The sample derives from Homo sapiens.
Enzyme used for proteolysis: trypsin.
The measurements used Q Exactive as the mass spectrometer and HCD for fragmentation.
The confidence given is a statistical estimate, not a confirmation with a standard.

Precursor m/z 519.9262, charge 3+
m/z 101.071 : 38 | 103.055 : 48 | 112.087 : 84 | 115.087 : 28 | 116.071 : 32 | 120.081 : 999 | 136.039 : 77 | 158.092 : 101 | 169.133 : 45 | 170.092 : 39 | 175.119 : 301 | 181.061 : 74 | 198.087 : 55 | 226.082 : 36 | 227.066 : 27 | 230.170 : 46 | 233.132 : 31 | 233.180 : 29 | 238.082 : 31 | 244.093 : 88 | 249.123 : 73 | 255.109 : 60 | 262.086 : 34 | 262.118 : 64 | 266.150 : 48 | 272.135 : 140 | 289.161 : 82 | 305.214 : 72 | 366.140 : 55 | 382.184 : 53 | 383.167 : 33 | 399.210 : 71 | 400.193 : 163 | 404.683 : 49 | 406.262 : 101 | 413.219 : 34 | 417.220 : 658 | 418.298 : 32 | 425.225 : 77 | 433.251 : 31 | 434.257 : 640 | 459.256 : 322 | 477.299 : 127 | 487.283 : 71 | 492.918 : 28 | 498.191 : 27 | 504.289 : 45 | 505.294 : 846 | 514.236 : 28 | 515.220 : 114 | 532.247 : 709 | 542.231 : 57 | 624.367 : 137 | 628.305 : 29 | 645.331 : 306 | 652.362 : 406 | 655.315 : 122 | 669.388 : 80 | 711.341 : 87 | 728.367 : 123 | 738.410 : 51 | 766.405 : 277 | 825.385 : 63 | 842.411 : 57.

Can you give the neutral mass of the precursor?
By the relation M = (m/z − 1.00728) × 3, M is 1556.757 Da.

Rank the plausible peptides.
- (+304.21)-EAFNM(+15.99)IDQNR: 0.99

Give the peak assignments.
- imm(Q), 101.071
- imm(R-NH3), 112.087
- imm(F), 120.081
- y1-NH3, 158.092
- y1, 175.119
- DQ internal, 244.093
- NM(+15.99) internal, 262.086
- FN internal, 262.118
- y2-NH3, 272.135
- y2, 289.161
- cleaved tag, 305.214
- y3-H2O, 399.210
- y3-NH3, 400.193
- a1, 406.262
- y3, 417.220
- b1, 434.257
- a2, 477.299
- b2-H2O, 487.283
- b2, 505.294
- y4-H2O, 514.236
- y4-NH3, 515.220
- y4, 532.247
- a3, 624.367
- y5-NH3, 628.305
- y5, 645.331
- b3, 652.362
- y6-CH4SO, 728.367
- a4, 738.410
- b4, 766.405
- y7-CH4SO, 842.411

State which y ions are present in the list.
y1, y2, y3, y4 and y5.

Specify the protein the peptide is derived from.
Myosin regulatory light polypeptide 9 (MYL9, P24844), residues 36 to 45 (not unique: other genes encoding it, 2).

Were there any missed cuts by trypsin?
None were missed.